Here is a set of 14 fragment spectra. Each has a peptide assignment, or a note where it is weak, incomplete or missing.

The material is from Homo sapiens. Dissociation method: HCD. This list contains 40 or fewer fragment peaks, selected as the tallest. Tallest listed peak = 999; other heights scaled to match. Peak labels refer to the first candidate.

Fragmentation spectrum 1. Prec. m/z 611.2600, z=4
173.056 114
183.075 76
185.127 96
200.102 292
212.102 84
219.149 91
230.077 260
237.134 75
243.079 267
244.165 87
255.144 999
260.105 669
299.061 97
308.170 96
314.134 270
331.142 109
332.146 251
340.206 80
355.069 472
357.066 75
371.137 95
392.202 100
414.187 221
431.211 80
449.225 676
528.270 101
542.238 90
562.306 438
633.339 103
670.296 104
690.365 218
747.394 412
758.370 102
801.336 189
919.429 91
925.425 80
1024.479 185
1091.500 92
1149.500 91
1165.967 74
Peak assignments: 230.08 int GGD, 237.13 y2-H2O, 255.14 y2, 308.17 int LGH, 332.15 int GHH, 392.20 y3, 431.21 y4-H2O, 449.23 y4, 562.31 y5, 633.34 y6, 690.37 y7, 747.39 y8, 919.43 y10, 1091.50 y12
ID: [Acetyl]-MQAQM[Oxidation]QMQMQGGDGDGGALGHHV
Conf.: very weak, 30%
Other candidates: [Acetyl]-MQAQMQMQM[Oxidation]QGGDGDGGALGHHV (very weak, 20%); [Acetyl]-MQAQMQM[Oxidation]QMQGGDGDGGALGHHV (very weak, 20%); [Acetyl]-M[Oxidation]QAQMQMQMQGGDGDGGALGHHV (very weak, 15%)
The fragments leave the site open.
Protein match: Septin-2 (SEPTIN2, Q15019)

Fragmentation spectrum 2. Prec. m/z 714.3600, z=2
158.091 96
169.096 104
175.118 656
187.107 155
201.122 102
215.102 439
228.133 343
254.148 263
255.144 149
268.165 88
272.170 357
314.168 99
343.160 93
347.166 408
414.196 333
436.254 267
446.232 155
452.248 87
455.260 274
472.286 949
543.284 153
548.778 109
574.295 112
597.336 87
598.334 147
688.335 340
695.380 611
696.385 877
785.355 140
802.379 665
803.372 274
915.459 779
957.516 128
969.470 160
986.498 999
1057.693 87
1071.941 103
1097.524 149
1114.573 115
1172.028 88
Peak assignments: 158.09 y1-NH3, 175.12 y1, 187.11 a2, 215.10 b2, 228.13 int VQ, 314.17 b3, 343.16 int DVQ, 347.17 y3, 414.20 int DVQA, 446.23 y4, 548.78 y10-H2O^2, 574.30 y5, 688.34 y6, 785.36 y7-NH3, 802.38 y7, 915.46 y8, 969.47 y9-NH3, 986.50 y9, 1097.52 y10-NH3
ID: VDVQALNNQVGDR
Conf.: very strong, 99%
Calculated monoisotopic mass: 1426.7165 Da; Error: -7.7 ppm; Cleavages seen: 10 of 12; Protein match: RIB43A-like with coiled-coils protein 1 (RIBC1, Q8N443)

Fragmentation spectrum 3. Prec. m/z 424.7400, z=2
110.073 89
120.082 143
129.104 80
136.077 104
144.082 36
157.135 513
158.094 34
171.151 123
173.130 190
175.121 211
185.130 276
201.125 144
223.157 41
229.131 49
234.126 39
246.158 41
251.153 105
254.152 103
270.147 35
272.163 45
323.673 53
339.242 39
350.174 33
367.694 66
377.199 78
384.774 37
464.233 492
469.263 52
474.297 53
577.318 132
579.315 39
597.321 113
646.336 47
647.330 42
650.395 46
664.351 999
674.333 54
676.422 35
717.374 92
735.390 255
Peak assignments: 157.14 a2, 158.09 y1-NH3, 173.13 int SL-CO, 175.12 y1, 185.13 b2, 201.13 int SL, 229.13 y2-NH3, 246.16 y2, 254.15 b3-H2O, 272.16 b3, 323.67 y6-H2O^2, 377.20 y3, 464.23 y4, 577.32 y5, 646.34 y6-H2O, 647.33 y6-NH3, 664.35 y6, 717.37 y7-H2O, 735.39 y7
ID: LASLSMAR
Conf.: very strong, 99%
Calculated monoisotopic mass: 847.4586 Da; Error: +8.1 ppm; Cleavages seen: 7 of 7; Protein match: Protein ARMCX6 (ARMCX6, Q7L4S7)

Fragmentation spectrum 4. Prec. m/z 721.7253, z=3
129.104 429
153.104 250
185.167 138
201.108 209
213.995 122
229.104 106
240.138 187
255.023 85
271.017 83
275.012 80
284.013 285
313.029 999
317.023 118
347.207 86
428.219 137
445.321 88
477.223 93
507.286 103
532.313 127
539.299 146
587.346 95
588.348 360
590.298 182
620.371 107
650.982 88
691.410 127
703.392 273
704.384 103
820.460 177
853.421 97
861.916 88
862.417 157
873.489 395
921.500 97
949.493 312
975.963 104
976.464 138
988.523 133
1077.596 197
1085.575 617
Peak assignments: 347.21 y3, 590.30 y5, 703.39 y6, 873.49 y8, 988.52 y9, 1085.58 y10
ID: [Acetyl]-GLKHLTEEKPDGLINEATR
Conf.: strong, 90%
Calculated monoisotopic mass: 2162.1331 Da; Error: +9.7 ppm; Cleavages seen: 6 of 18

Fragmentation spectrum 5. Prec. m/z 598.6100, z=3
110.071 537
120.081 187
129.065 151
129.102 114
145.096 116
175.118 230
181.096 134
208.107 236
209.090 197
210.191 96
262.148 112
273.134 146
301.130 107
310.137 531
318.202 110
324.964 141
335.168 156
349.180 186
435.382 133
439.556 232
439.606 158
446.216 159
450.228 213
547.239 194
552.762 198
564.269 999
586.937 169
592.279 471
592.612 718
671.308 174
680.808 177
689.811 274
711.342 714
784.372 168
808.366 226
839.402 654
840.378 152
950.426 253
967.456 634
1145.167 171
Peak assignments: 110.07 imm(H), 120.08 imm(F), 175.12 y1, 208.11 b2-H2O, 209.09 b2-NH3, 262.15 y2, 273.13 int YH-CO, 301.13 int YH, 310.14 b3-NH3, 349.18 y3, 450.23 y4, 547.24 y5-NH3, 552.76 y9^2, 564.27 y5, 592.28 precursor-H2O^3, 592.61 precursor-NH3^3, 671.31 b6-H2O, 689.81 y11-NH3^2, 711.34 y6, 784.37 y13^2, 808.37 b7-H2O, 839.40 y7, 950.43 y8-NH3, 967.46 y8
ID: QPTAQYHQQFNTSSR via the M+1 peak
Conf.: strong, 85%
Calculated monoisotopic mass: 1791.8289 Da; Cleavages seen: 10 of 14; Protein match: RIB43A-like with coiled-coils protein 1 (RIBC1, Q8N443)

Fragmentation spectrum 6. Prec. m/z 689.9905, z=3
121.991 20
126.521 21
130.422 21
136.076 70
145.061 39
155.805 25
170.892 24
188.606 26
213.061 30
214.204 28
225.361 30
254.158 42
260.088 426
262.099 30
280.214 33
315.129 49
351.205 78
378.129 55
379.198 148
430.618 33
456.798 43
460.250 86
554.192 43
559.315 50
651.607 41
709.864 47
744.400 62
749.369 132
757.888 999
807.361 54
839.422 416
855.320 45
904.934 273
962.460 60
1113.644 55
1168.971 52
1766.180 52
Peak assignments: 136.08 imm(Y), 145.06 b2, 260.09 b3, 460.25 y4, 554.19 b5, 559.32 y5, 744.40 y7, 749.37 y13-NH3^2, 757.89 y13^2, 839.42 y14^2, 904.93 y15^2, 962.46 y16^2
ID: SGDMYPRPEQYGQVTSPR
Conf.: strong, 90%
Calculated monoisotopic mass: 2066.9480 Da; Error: +0.8 ppm; Cleavages seen: 7 of 17; Protein match: Zinc finger protein ZIC 1 (ZIC1, Q15915)

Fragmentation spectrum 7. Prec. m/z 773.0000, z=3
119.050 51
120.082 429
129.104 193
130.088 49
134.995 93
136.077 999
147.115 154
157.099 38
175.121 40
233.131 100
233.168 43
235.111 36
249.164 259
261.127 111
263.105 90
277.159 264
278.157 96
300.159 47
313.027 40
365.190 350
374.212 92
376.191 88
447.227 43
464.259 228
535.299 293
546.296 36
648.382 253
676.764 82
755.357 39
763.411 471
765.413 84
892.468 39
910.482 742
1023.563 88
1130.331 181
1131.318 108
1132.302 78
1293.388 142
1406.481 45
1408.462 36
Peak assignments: 120.08 imm(F), 129.10 y1-H2O, 130.09 y1-NH3, 136.08 imm(Y), 147.12 y1, 235.11 int FD-CO, 249.16 int YL-CO, 261.13 y2-NH3, 263.11 int FD, 277.16 int YL, 278.16 y2, 300.16 int DIA, 365.19 y3, 376.19 int LFD, 447.23 int FDIA, 464.26 y4, 535.30 y5, 648.38 y6, 763.41 y7, 892.47 y8-H2O, 910.48 y8, 1023.56 y9
ID: [Carbamyl]-KTMC[Carbamidomethyl]EC[Carbamidomethyl]YDYLFDIAVSMK
Conf.: very strong, 98%
Calculated monoisotopic mass: 2315.9935 Da; Error: -6.6 ppm; Cleavages seen: 9 of 17; Protein match: Methylthioribulose-1-phosphate dehydratase (APIP, Q96GX9)

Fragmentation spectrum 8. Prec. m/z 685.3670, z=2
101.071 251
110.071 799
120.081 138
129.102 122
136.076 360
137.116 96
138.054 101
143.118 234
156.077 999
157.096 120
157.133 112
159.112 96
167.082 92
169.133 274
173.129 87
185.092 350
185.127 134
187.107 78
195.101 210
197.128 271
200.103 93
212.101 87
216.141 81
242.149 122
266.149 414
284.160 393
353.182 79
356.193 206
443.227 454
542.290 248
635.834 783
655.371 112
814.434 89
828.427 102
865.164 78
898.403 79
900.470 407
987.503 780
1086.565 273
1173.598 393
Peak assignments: 110.07 imm(H), 156.08 y1, 157.10 int PS-CO, 157.13 int AL-CO, 159.11 int SV-CO, 167.08 int PS-H2O, 169.13 a2, 185.09 int PS, 185.13 int AL, 187.11 int SV, 197.13 b2, 266.15 b3-H2O, 284.16 b3, 356.19 y3, 443.23 y4, 542.29 y5, 635.83 y13^2, 655.37 y6, 828.43 b9, 900.47 y9, 987.50 y10, 1086.57 y11, 1173.60 y12
ID: VPSVSSSALVSSLH
Conf.: very strong, 99%
Calculated monoisotopic mass: 1368.7249 Da; Error: -4.0 ppm; Cleavages seen: 10 of 13; Protein match: Coatomer subunit gamma-1 (COPG1, Q9Y678)

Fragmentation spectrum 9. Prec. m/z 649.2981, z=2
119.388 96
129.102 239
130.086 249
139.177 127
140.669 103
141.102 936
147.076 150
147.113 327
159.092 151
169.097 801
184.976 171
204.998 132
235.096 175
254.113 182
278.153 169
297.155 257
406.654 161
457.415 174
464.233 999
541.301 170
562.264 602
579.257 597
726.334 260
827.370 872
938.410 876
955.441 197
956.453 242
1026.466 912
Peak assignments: 129.10 y1-H2O, 130.09 y1-NH3, 141.10 int PA-CO, 147.08 a2, 147.11 y1, 159.09 imm(W), 169.10 int PA, 254.11 b3-H2O, 278.15 y2, 297.16 int PAQ, 464.23 y3, 562.26 y9^2, 579.26 y4, 726.33 y5, 827.37 y6, 938.41 y7-NH3, 955.44 y7, 1026.47 y8
ID: SSPAQTFDWMK
Conf.: very strong, 99%
Calculated monoisotopic mass: 1296.5809 Da; Error: +0.6 ppm; Cleavages seen: 9 of 10; Protein match: Homeobox protein Hox-A1 (HOXA1, P49639)

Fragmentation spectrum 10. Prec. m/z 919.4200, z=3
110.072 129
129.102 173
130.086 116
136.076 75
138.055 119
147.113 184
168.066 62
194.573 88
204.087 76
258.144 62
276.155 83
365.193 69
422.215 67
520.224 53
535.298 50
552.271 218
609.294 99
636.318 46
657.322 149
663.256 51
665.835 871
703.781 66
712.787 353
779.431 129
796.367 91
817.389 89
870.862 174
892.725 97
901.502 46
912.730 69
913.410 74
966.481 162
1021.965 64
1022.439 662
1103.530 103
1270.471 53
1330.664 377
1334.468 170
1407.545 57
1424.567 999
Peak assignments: 110.07 imm(H), 129.10 y1-H2O, 130.09 y1-NH3, 136.08 imm(Y), 147.11 y1, 258.14 y2-H2O, 276.16 y2, 365.19 int INH, 422.22 int INHG, 520.22 y4, 552.27 y9^2, 609.29 y10^2, 657.32 y11-NH3^2, 665.84 y11^2, 796.37 y6, 966.48 y8, 1103.53 y9, 1330.66 y11
ID: SVGGEAMFC[Carbamidomethyl]DFPKINHGILYDEEK
Conf.: strong, 90%
Calculated monoisotopic mass: 2755.2622 Da; Error: -8.7 ppm; Cleavages seen: 8 of 23; Protein match: Complement factor H-related protein 2 (CFHR2, P36980)

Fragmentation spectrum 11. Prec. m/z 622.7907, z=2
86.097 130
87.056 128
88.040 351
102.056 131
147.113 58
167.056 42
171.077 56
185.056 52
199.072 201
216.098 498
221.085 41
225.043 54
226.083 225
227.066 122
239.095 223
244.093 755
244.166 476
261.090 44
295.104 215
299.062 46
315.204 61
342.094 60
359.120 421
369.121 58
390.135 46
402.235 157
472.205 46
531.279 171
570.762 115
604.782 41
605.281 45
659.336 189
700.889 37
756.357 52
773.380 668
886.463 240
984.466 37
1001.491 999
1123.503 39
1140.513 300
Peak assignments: 86.10 imm(L/I), 87.06 a1, 88.04 imm(D), 102.06 imm(E), 147.11 y1, 216.10 a2, 226.08 b2-H2O, 227.07 b2-NH3, 244.09 b2, 244.17 y2, 315.20 y3, 342.09 b3-NH3, 359.12 b3, 402.24 y4, 472.21 b4, 531.28 y5, 659.34 y6, 756.36 y7-NH3, 773.38 y7, 886.46 y8, 984.47 y9-NH3, 1001.49 y9
ID: NEDINQESAPK
Conf.: very strong, 99%
Calculated monoisotopic mass: 1243.5681 Da; Error: -1.0 ppm; Cleavages seen: 9 of 10; Protein match: DNA replication licensing factor MCM6 (MCM6, Q14566)

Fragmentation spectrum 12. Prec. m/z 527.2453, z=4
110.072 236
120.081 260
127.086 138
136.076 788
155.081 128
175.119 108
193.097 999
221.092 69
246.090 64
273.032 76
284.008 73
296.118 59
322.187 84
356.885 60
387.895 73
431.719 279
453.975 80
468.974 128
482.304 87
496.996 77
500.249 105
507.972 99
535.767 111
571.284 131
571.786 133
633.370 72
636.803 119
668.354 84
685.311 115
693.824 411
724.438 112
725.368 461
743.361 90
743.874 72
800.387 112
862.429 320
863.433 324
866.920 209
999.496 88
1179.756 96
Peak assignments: 110.07 imm(H), 120.08 imm(F), 127.09 int GP-CO, 136.08 imm(Y), 155.08 int GP, 175.12 y1, 193.10 a2, 221.09 b2, 246.09 int MN, 322.19 y2, 431.72 y8^2, 500.25 y9^2, 535.77 y10^2, 571.28 y11^2, 571.79 y11^2+i, 636.80 y12^2, 668.35 y6, 685.31 y13-NH3^2, 693.82 y13^2, 725.37 y7, 743.36 y14^2, 800.39 y15^2, 862.43 y8, 863.43 y8+i, 999.50 y9
ID: GYGPMNVNMAAHHGAGAFFR via the M+1 peak
Conf.: strong, 90%
Calculated monoisotopic mass: 2103.9520 Da; Cleavages seen: 13 of 19; Protein match: Zinc finger protein ZIC 1 (ZIC1, Q15915)

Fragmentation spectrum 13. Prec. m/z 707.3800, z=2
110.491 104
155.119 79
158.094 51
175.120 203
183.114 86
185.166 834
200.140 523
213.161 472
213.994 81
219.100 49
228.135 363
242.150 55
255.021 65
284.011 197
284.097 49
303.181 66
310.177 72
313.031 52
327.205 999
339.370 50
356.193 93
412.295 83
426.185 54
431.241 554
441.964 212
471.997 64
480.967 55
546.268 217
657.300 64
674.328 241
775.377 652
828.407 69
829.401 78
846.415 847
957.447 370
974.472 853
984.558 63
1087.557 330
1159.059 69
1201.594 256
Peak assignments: 158.09 y1-NH3, 175.12 y1, 185.17 a2, 200.14 int IN-CO, 213.16 b2, 228.14 int IN, 242.15 int IQ, 303.18 y2, 310.18 b3-NH3, 327.21 b3, 431.24 y3, 546.27 y4, 657.30 y5-NH3, 674.33 y5, 775.38 y6, 828.41 y7-H2O, 846.42 y7, 957.45 y8-NH3, 974.47 y8, 1087.56 y9, 1201.59 y10
ID: VINIQATQDQQR
Conf.: very strong, 99%
Calculated monoisotopic mass: 1412.7372 Da; Error: +5.8 ppm; Cleavages seen: 10 of 11; Protein match: Protein OSCP1 (OSCP1, Q8WVF1)

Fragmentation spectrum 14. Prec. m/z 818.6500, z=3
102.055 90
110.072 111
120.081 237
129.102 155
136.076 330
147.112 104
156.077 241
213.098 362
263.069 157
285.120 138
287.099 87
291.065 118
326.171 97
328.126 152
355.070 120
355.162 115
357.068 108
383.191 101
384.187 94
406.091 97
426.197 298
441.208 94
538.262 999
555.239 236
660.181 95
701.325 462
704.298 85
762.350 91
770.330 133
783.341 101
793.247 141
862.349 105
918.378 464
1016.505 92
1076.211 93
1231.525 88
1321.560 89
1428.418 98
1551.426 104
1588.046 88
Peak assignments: 102.06 imm(E), 110.07 imm(H), 136.08 imm(Y), 156.08 y1, 213.10 y2, 287.10 int GDN, 326.17 int PLD, 328.13 y3, 383.19 int PLDG, 441.21 y4, 538.26 y5, 701.33 y6, 918.38 y8
ID: C[Carbamidomethyl]EDC[Carbamidomethyl]GGLLSEGDNQGC[Carbamidomethyl]YPLDGH via the M+1 peak
Conf.: very weak, 35%
Other candidates: C[Carbamidomethyl]EDC[Carbamidomethyl]GGLLSEGDN[Deamidated]QGC[Carbamidomethyl]YPLDGH (very weak, 30%); C[Carbamidomethyl]EDC[Carbamidomethyl]GGLLSEGDNQ[Deamidated]GC[Carbamidomethyl]YPLDGH (very weak, 25%)
Protein match: Lipoma-preferred partner (LPP, Q93052)